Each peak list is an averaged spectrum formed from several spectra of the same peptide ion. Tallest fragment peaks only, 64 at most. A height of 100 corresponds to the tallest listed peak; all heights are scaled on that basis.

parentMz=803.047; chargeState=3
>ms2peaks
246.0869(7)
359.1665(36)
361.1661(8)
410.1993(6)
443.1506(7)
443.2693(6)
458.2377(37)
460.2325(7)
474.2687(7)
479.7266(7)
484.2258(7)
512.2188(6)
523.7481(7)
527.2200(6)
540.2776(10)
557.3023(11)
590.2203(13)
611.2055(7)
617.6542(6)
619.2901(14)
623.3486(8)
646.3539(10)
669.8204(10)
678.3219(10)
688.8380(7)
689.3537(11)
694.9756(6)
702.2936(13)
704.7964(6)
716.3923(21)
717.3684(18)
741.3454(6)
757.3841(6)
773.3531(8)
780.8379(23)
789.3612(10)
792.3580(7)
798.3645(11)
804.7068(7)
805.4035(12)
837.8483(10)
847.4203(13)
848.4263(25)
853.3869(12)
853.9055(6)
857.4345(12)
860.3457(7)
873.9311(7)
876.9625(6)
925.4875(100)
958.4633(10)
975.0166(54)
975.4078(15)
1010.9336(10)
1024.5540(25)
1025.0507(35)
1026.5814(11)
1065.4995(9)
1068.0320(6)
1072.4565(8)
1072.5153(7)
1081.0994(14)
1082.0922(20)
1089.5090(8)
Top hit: EMAEQIASDPVFNQMAEQLQK (confidence 0.90)
PTMs: none
Molecular formula: C102H163N27O36S2
Explained intensity: 17%
Bond coverage: 8 of 20
Fragment ions: 716.3923 = y6 | 975.4078 = b9 | 847.4203 = y7 | 702.2936 = b6 | 853.3869 = y15^2 | 958.4633 = y8-17 | 1065.4995 = y19-17^2 | 1089.5090 = y9 | 773.3531 = b7 | 1072.4565 = b10 | 1072.5153 = y9-17 | 443.1506 = b4-18 | 479.7266 = y8-17^2 | 860.3457 = b8

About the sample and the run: The biological source of the sample is Zea mays. The peptide ions were fragmented by CID.